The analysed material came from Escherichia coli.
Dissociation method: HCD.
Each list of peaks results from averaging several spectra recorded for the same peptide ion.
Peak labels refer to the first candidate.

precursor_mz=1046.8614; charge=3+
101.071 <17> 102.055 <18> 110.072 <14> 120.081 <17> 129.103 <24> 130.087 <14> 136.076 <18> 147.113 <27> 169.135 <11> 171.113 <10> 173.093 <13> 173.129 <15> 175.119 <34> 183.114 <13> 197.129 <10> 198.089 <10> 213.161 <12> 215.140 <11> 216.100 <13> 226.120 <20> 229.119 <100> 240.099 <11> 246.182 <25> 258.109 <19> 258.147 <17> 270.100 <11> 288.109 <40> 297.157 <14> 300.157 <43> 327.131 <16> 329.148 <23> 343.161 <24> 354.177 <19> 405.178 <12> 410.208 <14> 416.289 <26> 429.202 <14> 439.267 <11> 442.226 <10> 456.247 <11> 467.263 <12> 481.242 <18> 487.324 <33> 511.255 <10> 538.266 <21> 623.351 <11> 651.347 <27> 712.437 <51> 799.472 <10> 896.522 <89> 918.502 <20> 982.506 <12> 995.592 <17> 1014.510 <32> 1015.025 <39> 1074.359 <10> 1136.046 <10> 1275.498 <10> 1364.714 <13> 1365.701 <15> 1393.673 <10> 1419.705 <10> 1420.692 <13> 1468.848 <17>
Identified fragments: 147.113 y1; 246.182 y2; 416.289 y4; 487.324 y5; 712.437 y7; 799.472 y8; 896.522 y9; 995.592 y10; 229.119 b2; 300.157 b3; 429.202 b4; 129.103 y1-H2O; 130.087 y1-NH3; 297.157 internal PQA; 329.148 internal AEQ; 354.177 internal PQAG; 410.208 internal PSPQ; 467.263 internal PQAGI; 481.242 internal PSPQA; 538.266 internal PSPQAG; 101.071 immonium Q; 102.055 immonium E
Shortlist:
* VEAEQSLITVEGDK[+226.0776]ASMEVPSPQAGIVK [0.90]
PTMs: biotinylation on K14
Formula: C135H224N34O47S2
Calculated mass: 3137.5625 Da
Explained intensity: 49%
Organism: Escherichia coli